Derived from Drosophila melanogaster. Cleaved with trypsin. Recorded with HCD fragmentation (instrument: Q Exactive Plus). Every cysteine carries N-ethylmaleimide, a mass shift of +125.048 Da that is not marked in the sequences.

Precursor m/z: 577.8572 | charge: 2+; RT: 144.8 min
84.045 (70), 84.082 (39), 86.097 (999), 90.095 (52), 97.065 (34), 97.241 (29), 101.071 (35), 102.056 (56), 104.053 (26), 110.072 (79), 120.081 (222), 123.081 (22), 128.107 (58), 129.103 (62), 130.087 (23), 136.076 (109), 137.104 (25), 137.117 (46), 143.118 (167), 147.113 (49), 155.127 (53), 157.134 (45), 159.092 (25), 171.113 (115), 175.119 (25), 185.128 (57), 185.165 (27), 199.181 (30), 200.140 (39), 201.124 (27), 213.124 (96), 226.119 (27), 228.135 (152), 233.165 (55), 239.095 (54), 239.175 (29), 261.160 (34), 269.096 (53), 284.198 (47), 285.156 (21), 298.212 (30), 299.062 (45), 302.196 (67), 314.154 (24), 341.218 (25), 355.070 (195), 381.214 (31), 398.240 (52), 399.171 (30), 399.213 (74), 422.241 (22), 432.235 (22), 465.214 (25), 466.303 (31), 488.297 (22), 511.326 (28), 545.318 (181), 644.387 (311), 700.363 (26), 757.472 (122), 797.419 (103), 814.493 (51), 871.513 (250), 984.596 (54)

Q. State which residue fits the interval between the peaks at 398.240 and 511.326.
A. A residue mass of 113.084, that of leucine or isoleucine (L/I), matches the observed gap of 113.086.

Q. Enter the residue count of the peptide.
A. Residue count: 11.

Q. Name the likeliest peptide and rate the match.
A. GLINIVGSVFK[+8.0142] - firm, 99%

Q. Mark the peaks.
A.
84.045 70 ?
84.082 39 ?
86.097 999 L/I immonium
90.095 52 ?
97.065 34 ?
97.241 29 ?
101.071 35 ?
102.056 56 ?
104.053 26 ?
110.072 79 ?
120.081 222 F immonium
123.081 22 ?
128.107 58 ?
129.103 62 ?
130.087 23 ?
136.076 109 ?
137.104 25 ?
137.117 46 y1-H2O
143.118 167 a2
147.113 49 ?
155.127 53 y1
157.134 45 ?
159.092 25 ?
171.113 115 b2
175.119 25 ?
185.128 57 ?
185.165 27 ?
199.181 30 ?
200.140 39 int. IN-CO
201.124 27 ?
213.124 96 ?
226.119 27 ?
228.135 152 int. IN
233.165 55 ?
239.095 54 ?
239.175 29 ?
261.160 34 ?
269.096 53 ?
284.198 47 b3
285.156 21 ?
298.212 30 ?
299.062 45 ?
302.196 67 y2
314.154 24 ?
341.218 25 int. LIN
355.070 195 ?
381.214 31 b4-NH3
398.240 52 b4
399.171 30 ?
399.213 74 ?
422.241 22 ?
432.235 22 ?
465.214 25 ?
466.303 31 ?
488.297 22 y4
511.326 28 b5
545.318 181 y5
644.387 311 y6
700.363 26 ?
757.472 122 y7
797.419 103 ?
814.493 51 ?
871.513 250 y8
984.596 54 y9